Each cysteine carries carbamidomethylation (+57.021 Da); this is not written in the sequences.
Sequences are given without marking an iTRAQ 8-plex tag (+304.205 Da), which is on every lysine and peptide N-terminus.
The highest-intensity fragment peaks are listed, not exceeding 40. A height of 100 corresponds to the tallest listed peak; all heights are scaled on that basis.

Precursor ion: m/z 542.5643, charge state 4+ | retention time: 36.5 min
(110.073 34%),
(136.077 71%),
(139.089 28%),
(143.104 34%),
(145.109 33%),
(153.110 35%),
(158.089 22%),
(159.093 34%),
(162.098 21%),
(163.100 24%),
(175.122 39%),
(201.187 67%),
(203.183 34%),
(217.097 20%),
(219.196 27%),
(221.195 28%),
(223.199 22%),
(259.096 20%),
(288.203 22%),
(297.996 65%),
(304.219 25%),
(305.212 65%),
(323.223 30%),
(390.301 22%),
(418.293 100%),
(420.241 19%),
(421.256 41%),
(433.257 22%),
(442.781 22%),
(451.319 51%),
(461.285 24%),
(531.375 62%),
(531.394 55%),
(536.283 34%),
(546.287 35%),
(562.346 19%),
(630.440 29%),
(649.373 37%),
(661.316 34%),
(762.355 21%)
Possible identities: {"LLVVDKETDEELR": "99%"}
Mods: only the fixed ones | Elemental formula: C81[13C]14H163N23[15N]2O31 | Calculated monoisotopic mass: 2166.2357 Da | Error: -3.5 ppm | Bonds covered: 8 of 12 | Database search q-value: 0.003 | Source protein: NHERF family PDZ scaffold protein 2 (NHERF2, A0ABI7W9G7) | Position in protein: 208-220 | Protein's organism: Felis catus | Residues whose order the peaks leave open: V4-E7
Annotated peaks:
158.09 y1-NH3+
175.12 y1+
288.20 y2+
305.21 whole tag
390.30 a1+
418.29 b1+
531.38 b2+
546.29 y4+
630.44 b3+
661.32 y5+
762.36 y6+

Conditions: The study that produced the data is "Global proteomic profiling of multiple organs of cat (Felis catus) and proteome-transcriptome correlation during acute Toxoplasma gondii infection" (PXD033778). Organism(s): Felis catus. The peptides result from digestion with trypsin. Instrument for these spectra: TripleTOF 5600.